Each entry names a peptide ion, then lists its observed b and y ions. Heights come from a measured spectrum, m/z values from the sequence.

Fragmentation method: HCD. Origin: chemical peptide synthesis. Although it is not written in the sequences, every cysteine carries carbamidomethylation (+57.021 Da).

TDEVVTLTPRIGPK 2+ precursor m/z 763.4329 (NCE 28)
{217.082, 20} = b2
{346.124, 67} = b3
{414.271, 3} = y4
{445.193, 63} = b4
{491.806, 6} = y9^2
{541.340, 9} = y10^2
{544.261, 12} = b5
{590.874, 16} = y11^2
{645.309, 6} = b6
{655.396, 14} = y12^2
{667.425, 48} = y6
{712.909, 5} = y13^2
{768.473, 61} = y7
{881.557, 37} = y8
{982.604, 100} = y9
{1081.673, 66} = y10

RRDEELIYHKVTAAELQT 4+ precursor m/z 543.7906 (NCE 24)
{120.066, 27} = y1
{214.622, 2} = b3^2
{248.124, 6} = y2
{447.574, 8} = b10^3
{456.749, 2} = b7^2
{480.597, 8} = b11^3
{514.279, 13} = b12^3
{537.958, 7} = b13^3
{538.280, 15} = b8^2
{539.294, 94} = y14^3
{561.637, 12} = b14^3
{604.651, 100} = b15^3
{606.810, 7} = b9^2
{642.346, 89} = b16^3
{670.857, 2} = b10^2
{685.032, 37} = b17^3
{720.391, 1} = b11^2
{906.474, 5} = b15^2
{963.016, 2} = b16^2

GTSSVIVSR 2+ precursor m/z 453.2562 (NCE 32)
{159.076, 14} = b2
{175.119, 15} = y1
{237.655, 1} = y4^2
{262.151, 13} = y2
{361.219, 36} = y3
{474.303, 100} = y4
{573.372, 37} = y5
{660.404, 33} = y6
{747.436, 54} = y7

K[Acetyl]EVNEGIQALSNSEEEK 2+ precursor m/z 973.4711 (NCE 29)
{147.113, 6} = y1
{276.155, 7} = y2
{300.155, 100} = b2
{399.224, 48} = b3
{405.198, 6} = y3
{513.267, 20} = b4
{534.241, 8} = y4
{621.273, 20} = y5
{624.309, 5} = y11^2
{642.309, 34} = b5
{699.331, 6} = b6
{735.316, 24} = y6
{812.415, 7} = b7
{822.348, 66} = y7
{935.432, 48} = y8
{1006.469, 46} = y9
{1011.511, 5} = b9
{1134.527, 57} = y10
{1247.611, 8} = y11
{1304.633, 46} = y12
{1433.675, 14} = y13
{1547.718, 15} = y14

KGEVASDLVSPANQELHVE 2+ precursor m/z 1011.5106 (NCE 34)
{148.060, 2} = y1
{186.124, 15} = b2
{247.129, 10} = y2
{315.166, 36} = b3
{384.188, 100} = y3
{414.235, 36} = b4
{485.272, 33} = b5
{497.272, 24} = y4
{572.304, 18} = b6
{687.331, 45} = b7
{698.857, 15} = b14^2
{754.373, 12} = y6
{763.378, 14} = b15^2
{800.415, 37} = b8
{868.416, 8} = y7
{888.450, 14} = b17^2
{899.483, 55} = b9
{937.984, 6} = b18^2
{939.453, 5} = y8
{986.515, 40} = b10
{1036.506, 32} = y9
{1123.538, 29} = y10
{1154.605, 12} = b12
{1222.606, 7} = y11
{1268.648, 5} = b13
{1335.690, 6} = y12

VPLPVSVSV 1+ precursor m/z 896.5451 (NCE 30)
{197.128, 41} = b2
{205.118, 13} = y2
{310.213, 19} = b3
{391.219, 6} = y4
{407.265, 46} = b4
{506.334, 27} = b5
{587.340, 100} = y6
{593.366, 25} = b6
{692.434, 21} = b7
{700.424, 7} = y7
{779.466, 7} = b8
{797.477, 12} = y8

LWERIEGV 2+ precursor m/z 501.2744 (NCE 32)
{118.086, 13} = y1
{175.108, 14} = y2
{300.171, 9} = b2
{444.732, 1} = y7^2
{573.336, 12} = y5
{585.314, 12} = b4
{698.398, 4} = b5
{702.378, 100} = y6
{827.441, 15} = b6
{884.462, 8} = b7
{888.457, 71} = y7

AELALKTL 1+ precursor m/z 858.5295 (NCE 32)
{201.087, 25} = b2
{233.150, 4} = y2
{314.171, 83} = b3
{361.245, 40} = y3
{385.208, 100} = b4
{474.329, 8} = y4
{498.292, 27} = b5
{545.366, 5} = y5
{626.387, 5} = b6
{658.450, 4} = y6
{727.435, 32} = b7

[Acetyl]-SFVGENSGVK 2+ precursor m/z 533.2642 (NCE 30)
{147.113, 4} = y1
{246.181, 1} = y2
{277.118, 15} = b2
{303.203, 2} = y3
{376.187, 9} = b3
{390.235, 2} = y4
{395.209, 5} = y8^2
{433.208, 2} = b4
{468.743, 3} = y9^2
{504.278, 6} = y5
{633.320, 8} = y6
{690.342, 100} = y7
{789.410, 21} = y8
{936.479, 1} = y9

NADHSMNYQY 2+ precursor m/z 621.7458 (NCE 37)
{182.081, 77} = y1
{186.087, 12} = b2
{310.140, 6} = y2
{438.173, 39} = b4
{525.205, 57} = b5
{656.246, 43} = b6
{770.289, 100} = b7
{933.352, 23} = b8

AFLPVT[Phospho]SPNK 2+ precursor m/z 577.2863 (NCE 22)
{219.113, 49} = b2
{332.197, 32} = b3
{358.208, 1} = y3
{411.691, 38} = y7^2
{445.241, 2} = y4
{468.234, 46} = y8^2
{541.768, 2} = y9^2
{626.255, 2} = y5
{822.376, 100} = y7
{935.460, 14} = y8